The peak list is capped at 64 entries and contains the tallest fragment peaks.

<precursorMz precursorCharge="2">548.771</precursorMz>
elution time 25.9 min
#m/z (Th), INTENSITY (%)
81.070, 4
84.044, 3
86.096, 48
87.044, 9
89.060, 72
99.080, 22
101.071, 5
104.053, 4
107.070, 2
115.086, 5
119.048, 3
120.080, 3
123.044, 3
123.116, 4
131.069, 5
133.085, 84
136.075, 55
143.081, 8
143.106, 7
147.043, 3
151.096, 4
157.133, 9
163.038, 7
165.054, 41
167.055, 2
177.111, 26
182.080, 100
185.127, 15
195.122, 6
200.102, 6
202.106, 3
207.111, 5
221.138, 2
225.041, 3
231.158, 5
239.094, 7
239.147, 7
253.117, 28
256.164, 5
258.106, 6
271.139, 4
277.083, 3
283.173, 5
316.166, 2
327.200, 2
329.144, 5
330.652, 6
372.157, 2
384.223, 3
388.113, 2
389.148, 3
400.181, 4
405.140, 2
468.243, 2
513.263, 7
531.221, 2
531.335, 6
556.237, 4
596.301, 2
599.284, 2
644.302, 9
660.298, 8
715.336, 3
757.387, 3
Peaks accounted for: y1 +Y (182.080); y2 +A (253.117); b2 +LA (185.127); b3 +A (256.164); b4 +Q (384.223); b5 +E (513.263); b6 +M[Oxidation] (660.298); b6-CH4SO (596.301); a2 (157.133); internal-AAQ (271.139); internal-AQE (329.144); internal-AAQE (400.181); internal-QEM[Oxidation] (405.140); immonium E-H2O (84.044); immonium L/I (86.096); immonium Q (101.071); immonium M (104.053); immonium Y (136.075)
Proposed peptide: LAAQEM[Oxidation]LAAY
Probability: 99%
Modifications: oxidation on M6; Explained intensity: 42%; Backbone bonds with an ion: 7 of 9; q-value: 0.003; Cleavage: one end was not made by the enzyme

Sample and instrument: Digest: trypsin. Fragmentation: HCD.